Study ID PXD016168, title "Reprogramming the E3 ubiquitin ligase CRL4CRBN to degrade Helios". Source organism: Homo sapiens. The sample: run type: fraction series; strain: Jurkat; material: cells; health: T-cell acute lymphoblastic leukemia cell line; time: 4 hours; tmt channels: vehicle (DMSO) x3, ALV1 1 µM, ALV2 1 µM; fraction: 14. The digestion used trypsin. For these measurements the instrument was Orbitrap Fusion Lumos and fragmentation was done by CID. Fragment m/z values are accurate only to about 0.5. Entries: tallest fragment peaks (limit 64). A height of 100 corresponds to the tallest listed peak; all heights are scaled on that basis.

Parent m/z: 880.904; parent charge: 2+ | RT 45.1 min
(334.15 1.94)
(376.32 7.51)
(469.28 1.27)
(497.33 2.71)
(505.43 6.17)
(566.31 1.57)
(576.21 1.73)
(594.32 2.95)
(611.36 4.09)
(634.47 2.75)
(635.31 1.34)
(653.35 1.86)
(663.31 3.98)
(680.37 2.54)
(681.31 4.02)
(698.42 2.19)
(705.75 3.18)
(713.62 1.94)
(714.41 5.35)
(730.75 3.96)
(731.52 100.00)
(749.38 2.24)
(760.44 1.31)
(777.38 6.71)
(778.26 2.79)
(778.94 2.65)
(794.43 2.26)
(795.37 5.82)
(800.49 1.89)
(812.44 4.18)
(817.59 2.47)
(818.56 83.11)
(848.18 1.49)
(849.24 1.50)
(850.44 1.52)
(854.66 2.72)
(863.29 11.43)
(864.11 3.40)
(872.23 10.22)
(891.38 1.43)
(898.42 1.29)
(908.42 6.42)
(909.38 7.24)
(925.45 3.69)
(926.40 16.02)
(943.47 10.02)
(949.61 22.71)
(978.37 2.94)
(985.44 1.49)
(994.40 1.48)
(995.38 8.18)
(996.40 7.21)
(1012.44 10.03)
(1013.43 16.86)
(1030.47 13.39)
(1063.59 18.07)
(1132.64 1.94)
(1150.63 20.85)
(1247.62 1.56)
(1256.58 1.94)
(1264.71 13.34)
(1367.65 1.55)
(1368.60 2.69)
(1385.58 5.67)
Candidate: FGEYNSNMSPEEK[+229.1629]
Chance of being right: 99%
Mods: a TMT 6/10/11-plex tag on K13; Formula: C73[13C]4H114N17[15N]O27S; Calculated mass: 1759.7926 Da; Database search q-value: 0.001; Protein match: Nucleolar protein 14 (NOP14, P78316); Protein's organism: Homo sapiens; Order taken from the database: F1-G2, E3-Y4
Peak assignments:
  376.32 y1
  497.33 b4
  505.43 y2
  594.32 b5-NH3
  611.36 b5
  634.47 y3
  635.31 y3 13C
  680.37 b6-H2O
  681.31 b6-NH3
  698.42 b6
  731.52 y4
  778.94 y11²⁺
  794.43 b7-H2O
  795.37 b7-NH3
  812.44 b7
  818.56 y5
  872.23 parent-H2O²⁺
  925.45 b8-H2O
  926.40 b8-NH3
  943.47 b8
  949.61 y6
  1012.44 b9-H2O
  1013.43 b9-NH3
  1030.47 b9
  1063.59 y7
  1150.63 y8
  1256.58 b11
  1264.71 y9
  1367.65 b12-H2O
  1368.60 b12-NH3
  1385.58 b12